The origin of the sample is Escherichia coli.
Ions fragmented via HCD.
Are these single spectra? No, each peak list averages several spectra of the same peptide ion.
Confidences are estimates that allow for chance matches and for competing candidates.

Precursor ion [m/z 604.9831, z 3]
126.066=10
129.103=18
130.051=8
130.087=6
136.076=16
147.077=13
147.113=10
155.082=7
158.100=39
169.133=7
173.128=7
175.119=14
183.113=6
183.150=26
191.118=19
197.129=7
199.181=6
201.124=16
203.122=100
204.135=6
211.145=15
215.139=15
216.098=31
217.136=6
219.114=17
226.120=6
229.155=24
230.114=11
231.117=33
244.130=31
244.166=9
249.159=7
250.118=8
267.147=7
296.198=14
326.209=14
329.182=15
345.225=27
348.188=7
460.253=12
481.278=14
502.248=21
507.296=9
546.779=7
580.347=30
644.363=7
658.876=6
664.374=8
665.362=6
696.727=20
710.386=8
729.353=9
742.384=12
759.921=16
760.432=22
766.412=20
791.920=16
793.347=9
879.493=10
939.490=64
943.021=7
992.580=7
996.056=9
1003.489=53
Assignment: MVVTLIH(+15.99)PIAM(+15.99)DDGLR
Assignment confidence: fairly high
Lower-ranked matches: none close
Mods: oxidation on H7 and oxidation on M11
Elemental formula: C78H133N21O24S2
Monoisotopic mass: 1811.9274 Da
Intensity explained: 41%
Order taken from the database: M1-V2, T4-H7, P8-I9, A10-D12, G14-L15
Assigned peaks:
126.066=10 "?"
129.103=18 "?"
130.051=8 "?"
130.087=6 "?"
136.076=16 "?"
147.077=13 "?"
147.113=10 "?"
155.082=7 "?"
158.100=39 "?"
169.133=7 "?"
173.128=7 "?"
175.119=14 "y1"
183.113=6 "?"
183.150=26 "?"
191.118=19 "?"
197.129=7 "?"
199.181=6 "?"
201.124=16 "?"
203.122=100 "a2"
204.135=6 "?"
211.145=15 "?"
215.139=15 "?"
216.098=31 "?"
217.136=6 "?"
219.114=17 "?"
226.120=6 "?"
229.155=24 "?"
230.114=11 "?"
231.117=33 "b2"
244.130=31 "?"
244.166=9 "?"
249.159=7 "?"
250.118=8 "?"
267.147=7 "?"
296.198=14 "?"
326.209=14 "?"
329.182=15 "?"
345.225=27 "y3"
348.188=7 "?"
460.253=12 "y4"
481.278=14 "TLIH(+15.99) internal"
502.248=21 "y9++"
507.296=9 "?"
546.779=7 "?"
580.347=30 "?"
644.363=7 "?"
658.876=6 "?"
664.374=8 "?"
665.362=6 "?"
696.727=20 "?"
710.386=8 "y13-CH4SO++"
729.353=9 "y7-CH4SO"
742.384=12 "y13++"
759.921=16 "y14-CH4SO++"
760.432=22 "y14-CH4SO++ isotope"
766.412=20 "?"
791.920=16 "y14++"
793.347=9 "y7"
879.493=10 "?"
939.490=64 "y9-CH4SO"
943.021=7 "?"
992.580=7 "?"
996.056=9 "?"
1003.489=53 "y9"